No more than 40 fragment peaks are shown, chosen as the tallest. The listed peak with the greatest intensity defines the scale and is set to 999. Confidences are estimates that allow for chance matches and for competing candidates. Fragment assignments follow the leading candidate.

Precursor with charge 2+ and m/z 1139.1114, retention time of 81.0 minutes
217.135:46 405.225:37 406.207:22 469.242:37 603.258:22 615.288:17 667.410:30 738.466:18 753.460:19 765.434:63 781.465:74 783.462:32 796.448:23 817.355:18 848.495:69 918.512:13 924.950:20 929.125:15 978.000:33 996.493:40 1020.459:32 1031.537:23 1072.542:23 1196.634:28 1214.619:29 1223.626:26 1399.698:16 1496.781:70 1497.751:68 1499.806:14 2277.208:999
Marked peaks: 848.495: y7, 1399.698: y12, 1496.781: y13 +P, 667.410: b6, 781.465: b7 +N
Leading candidate: LPIMVLNPESTSFPSIIQYK (prob. 0.60)
Measured neutral mass: 2276.208 Da

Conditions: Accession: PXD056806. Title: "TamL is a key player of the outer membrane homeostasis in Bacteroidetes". This sample is of Flavobacterium johnsoniae origin. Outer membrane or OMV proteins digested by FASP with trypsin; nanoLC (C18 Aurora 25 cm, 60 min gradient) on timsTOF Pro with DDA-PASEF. Sample conditions: medium: CYE medium. For digestion, trypsin was used. MS/MS acquired on timsTOF Pro.